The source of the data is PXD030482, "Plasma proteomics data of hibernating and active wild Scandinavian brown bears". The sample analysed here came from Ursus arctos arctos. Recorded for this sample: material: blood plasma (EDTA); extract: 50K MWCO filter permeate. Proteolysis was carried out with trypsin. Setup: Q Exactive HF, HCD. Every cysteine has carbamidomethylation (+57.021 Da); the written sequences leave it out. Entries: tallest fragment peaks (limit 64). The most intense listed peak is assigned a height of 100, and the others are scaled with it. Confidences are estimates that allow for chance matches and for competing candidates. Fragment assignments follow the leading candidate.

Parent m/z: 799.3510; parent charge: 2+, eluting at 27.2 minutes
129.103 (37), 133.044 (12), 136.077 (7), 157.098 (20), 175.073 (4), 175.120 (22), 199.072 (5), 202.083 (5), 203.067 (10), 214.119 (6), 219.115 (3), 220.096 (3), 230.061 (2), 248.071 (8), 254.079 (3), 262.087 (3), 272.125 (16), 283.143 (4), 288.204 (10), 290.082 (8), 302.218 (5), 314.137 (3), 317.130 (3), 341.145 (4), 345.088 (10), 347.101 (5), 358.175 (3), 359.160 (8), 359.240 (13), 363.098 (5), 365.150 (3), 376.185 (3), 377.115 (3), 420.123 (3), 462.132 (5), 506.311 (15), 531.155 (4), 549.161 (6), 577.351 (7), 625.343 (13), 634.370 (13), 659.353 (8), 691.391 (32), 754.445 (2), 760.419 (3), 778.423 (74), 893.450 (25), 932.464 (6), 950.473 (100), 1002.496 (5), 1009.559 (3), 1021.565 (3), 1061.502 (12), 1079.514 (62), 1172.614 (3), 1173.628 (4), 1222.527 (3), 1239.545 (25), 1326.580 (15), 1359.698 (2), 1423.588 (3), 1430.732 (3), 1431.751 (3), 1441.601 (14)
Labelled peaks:
129.103 a2
133.044 imm C(cam)
157.098 b2
175.073 int(DS-CO)
175.120 y1
202.083 int(SGG)
203.067 int(DS)
219.115 int(AF)
230.061 int(SC-H2O)
248.071 int(SC)
262.087 int(CE-CO)
272.125 b3
288.204 y2
290.082 int(CE)
341.145 b4-H2O
345.088 int(DSC-H2O)
347.101 int(CEG)
359.160 b4
359.240 y3
363.098 int(DSC)
377.115 int(SCE)
462.132 int(CEGD)
506.311 y4
577.351 y5
634.370 y6
691.391 y7
760.419 y8-H2O
778.423 y8
893.450 y9
932.464 y10-H2O
950.473 y10
1061.502 y11-H2O
1079.514 y11
1222.527 y12-NH3
1239.545 y12
1326.580 y13
1423.588 b15
1441.601 y14
Assignment: GVDSCEGDSGGAFALR - high
Modified residues: only the fixed ones
Molecular formula: C64H100N20O26S
Monoisotopic mass: 1596.6838 Da
Mass error: +2.3 ppm
Cleavages seen: 14 of 15
Observed mass: 1596.687 Da